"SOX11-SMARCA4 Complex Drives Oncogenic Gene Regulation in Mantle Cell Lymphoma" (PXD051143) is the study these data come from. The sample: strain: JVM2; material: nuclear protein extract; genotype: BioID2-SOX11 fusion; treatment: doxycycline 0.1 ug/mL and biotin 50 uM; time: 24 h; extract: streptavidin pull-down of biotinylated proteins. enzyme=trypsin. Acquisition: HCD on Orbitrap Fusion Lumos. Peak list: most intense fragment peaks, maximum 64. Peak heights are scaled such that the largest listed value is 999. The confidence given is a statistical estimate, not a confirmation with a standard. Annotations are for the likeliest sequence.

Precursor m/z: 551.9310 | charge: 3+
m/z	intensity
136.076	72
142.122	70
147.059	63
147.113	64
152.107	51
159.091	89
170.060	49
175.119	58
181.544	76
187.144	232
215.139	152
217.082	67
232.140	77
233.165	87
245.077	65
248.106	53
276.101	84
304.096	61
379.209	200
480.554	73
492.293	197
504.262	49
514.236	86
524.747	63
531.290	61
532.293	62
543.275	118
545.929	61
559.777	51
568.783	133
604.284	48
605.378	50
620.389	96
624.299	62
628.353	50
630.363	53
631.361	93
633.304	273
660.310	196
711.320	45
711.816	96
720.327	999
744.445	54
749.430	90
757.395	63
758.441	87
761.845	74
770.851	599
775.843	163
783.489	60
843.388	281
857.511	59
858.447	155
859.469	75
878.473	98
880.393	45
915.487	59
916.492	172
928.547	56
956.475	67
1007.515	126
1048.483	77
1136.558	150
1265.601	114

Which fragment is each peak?
175.119 -> y1 +R, 232.140 -> y2 +G, 379.209 -> y3 +F, 492.293 -> y4 +I, 620.389 -> y5 +K, 749.430 -> y6 +E, 878.473 -> y7 +E, 1007.515 -> y8 +E, 504.262 -> y8++, 1136.558 -> y9 +E, 568.783 -> y9++, 1265.601 -> y10 +E, 633.304 -> y10++, 720.327 -> y11++ +C[Propionamide], 480.554 -> y11+++, 770.851 -> y12++ +T, 514.236 -> y12+++, 215.139 -> b2 +LT, 559.777 -> y9-H2O++, 624.299 -> y10-H2O++, 711.320 -> y11-H2O++, 761.845 -> y12-H2O++, 187.144 -> a2, 545.929 -> precursor-H2O+++, 248.106 -> internal-TC[Propionamide]-CO, 276.101 -> internal-TC[Propionamide], 304.096 -> internal-C[Propionamide]E

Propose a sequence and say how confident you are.
1. LTC[Propionamide]EEEEEKIFGR 0.90